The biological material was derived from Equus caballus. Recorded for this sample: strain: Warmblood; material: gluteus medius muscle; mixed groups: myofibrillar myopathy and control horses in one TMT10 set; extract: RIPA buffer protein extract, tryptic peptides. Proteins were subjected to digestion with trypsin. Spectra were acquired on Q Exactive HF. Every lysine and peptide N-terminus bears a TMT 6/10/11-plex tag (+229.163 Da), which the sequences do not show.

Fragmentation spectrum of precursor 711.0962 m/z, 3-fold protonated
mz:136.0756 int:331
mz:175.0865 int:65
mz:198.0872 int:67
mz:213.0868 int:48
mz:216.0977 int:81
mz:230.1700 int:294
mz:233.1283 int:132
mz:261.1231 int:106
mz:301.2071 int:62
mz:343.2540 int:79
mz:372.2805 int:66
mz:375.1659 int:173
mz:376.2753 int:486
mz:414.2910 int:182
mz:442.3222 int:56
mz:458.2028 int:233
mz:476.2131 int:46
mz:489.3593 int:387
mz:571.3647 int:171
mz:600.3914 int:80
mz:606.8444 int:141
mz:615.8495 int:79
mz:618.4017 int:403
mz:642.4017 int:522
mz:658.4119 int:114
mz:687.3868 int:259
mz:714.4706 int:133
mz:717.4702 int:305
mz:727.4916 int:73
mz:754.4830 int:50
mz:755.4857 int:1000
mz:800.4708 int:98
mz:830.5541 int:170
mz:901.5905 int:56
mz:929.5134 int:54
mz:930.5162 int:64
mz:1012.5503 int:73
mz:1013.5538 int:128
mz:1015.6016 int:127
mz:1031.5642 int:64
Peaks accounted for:
- 136.0756: imm. Y
- 198.0872: int. NT-H2O
- 216.0977: int. NT
- 230.1700: tag ion
- 233.1283: int. PY-CO
- 261.1231: int. PY
- 343.2540: b1
- 375.1659: int. PYN
- 376.2753: y1
- 442.3222: b2
- 476.2131: int. PYNT
- 489.3593: y2
- 571.3647: b3
- 600.3914: y3-H2O
- 618.4017: y3
- 642.4017: b4
- 717.4702: y4
- 727.4916: a5
- 755.4857: b5
- 830.5541: y5
- 901.5905: y6
- 1015.6016: b7
Match: LVEALPYNTALVELK (prob. 0.99)
Mods: only the fixed ones; Calculated monoisotopic mass: 2130.2706 Da; Intensity explained: 73%; Bond coverage: 12 of 14; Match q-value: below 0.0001; Source protein: Tropomodulin 1 (TMOD1, A0A9L0T5M2); Order not shown by the fragments: P6-Y7, N8-T9